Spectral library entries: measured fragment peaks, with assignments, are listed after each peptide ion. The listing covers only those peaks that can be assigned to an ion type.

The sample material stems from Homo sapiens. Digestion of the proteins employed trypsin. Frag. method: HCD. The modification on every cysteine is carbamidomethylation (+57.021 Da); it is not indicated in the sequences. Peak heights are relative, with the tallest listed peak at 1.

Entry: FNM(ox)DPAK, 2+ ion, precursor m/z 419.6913
  120.081	1.00 = Imm-F
  129.102	0.09 = y(1)-H2O
  130.086	0.07 = y(1)-NH3
  147.113	0.13 = y(1)
  169.097	0.03 = PA internal
  218.150	0.06 = y(2)
  234.124	0.02 = a(2)
  245.092	0.04 = b(2)-NH3
  262.085	0.02 = NM(ox) internal
  262.118	0.06 = b(2)
  263.070	0.04 = M(ox)D internal
  297.192	0.02 = y(3)-H2O
  315.202	0.41 = y(3)
  345.157	0.01 = b(3)-CH4SO
  346.156	0.01 = y(6)++
  377.112	0.04 = NM(ox)D internal
  387.690	0.01 = precursor-CH4SO++
  411.179	0.01 = precursor-NH3++
  430.230	0.05 = y(4)
  507.152	0.03 = b(4)-NH3
  513.265	0.05 = y(5)-CH4SO
  524.181	0.04 = b(4)
  577.263	0.14 = y(5)
  627.309	0.15 = y(6)-CH4SO
  674.281	0.09 = y(6)-NH3
  691.307	0.26 = y(6)
Estimated confidence: very strong